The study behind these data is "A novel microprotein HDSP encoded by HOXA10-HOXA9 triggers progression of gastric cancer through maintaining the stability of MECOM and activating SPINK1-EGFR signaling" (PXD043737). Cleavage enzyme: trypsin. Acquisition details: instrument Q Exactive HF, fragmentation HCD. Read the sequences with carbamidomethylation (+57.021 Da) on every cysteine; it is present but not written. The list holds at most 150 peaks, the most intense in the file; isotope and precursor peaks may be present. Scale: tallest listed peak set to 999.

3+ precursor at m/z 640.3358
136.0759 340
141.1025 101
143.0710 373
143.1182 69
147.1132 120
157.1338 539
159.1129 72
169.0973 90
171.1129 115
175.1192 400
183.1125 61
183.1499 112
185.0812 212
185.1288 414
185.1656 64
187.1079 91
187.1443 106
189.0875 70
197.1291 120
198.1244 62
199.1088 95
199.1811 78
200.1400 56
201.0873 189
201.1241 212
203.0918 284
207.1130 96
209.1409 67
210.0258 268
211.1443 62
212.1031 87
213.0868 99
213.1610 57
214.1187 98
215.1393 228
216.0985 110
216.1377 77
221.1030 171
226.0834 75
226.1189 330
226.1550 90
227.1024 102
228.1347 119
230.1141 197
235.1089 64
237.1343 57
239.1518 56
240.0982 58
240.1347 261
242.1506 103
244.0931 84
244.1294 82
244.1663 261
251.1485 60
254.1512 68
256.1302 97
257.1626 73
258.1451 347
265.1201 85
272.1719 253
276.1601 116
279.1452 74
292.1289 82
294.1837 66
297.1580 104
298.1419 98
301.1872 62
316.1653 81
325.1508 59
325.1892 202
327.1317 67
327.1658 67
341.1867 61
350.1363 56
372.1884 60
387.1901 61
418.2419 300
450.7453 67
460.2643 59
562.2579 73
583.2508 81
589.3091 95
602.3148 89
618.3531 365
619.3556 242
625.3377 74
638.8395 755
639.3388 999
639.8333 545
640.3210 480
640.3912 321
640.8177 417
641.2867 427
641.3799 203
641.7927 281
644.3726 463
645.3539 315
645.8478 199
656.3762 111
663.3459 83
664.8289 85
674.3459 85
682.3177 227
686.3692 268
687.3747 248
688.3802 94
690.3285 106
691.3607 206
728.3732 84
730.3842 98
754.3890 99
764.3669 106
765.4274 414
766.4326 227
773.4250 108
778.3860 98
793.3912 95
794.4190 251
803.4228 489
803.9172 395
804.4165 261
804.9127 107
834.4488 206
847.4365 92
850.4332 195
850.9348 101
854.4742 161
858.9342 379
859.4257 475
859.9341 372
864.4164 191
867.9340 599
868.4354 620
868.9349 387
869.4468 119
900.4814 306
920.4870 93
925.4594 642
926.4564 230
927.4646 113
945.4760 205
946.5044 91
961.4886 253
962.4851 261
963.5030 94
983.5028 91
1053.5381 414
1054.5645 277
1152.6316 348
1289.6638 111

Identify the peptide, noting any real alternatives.
ALETNTHVKCFSLAATR [very high]

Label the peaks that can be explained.
925.46 -> y8+; 868.44 -> y15++ isotope; 867.93 -> y15++; 157.13 -> a2+; 803.42 -> y14++; 859.43 -> y15-NH3++; 765.43 -> y7+; 1053.54 -> y9+; 185.13 -> b2+; 175.12 -> y1+; 803.92 -> y14++ isotope; 868.93 -> y15++ 2nd isotope; 858.93 -> y15-H2O++; 859.93 -> y15-NH3++ isotope; 618.35 -> y6+; 1152.63 -> y10+; 226.12 -> int(AAT-H2O); 645.35 -> y11++; 418.24 -> y4+; 804.42 -> y14++ 2nd isotope; 794.42 -> y14-H2O++; 619.36 -> y6+ isotope; 926.46 -> y8+ isotope; 766.43 -> y7+ isotope; 864.42 -> b16-NH3++; 927.46 -> y8+ 2nd isotope; 1289.66 -> y11+; 804.91 -> y14++ 3rd isotope; 778.39 -> b14-NH3++; 244.13 -> int(AAT); 257.16 -> y5-H2O++

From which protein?
Tropomodulin-3 (TMOD3, Q9NYL9), residues 222 to 238.

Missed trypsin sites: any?
After K9; 1 in total.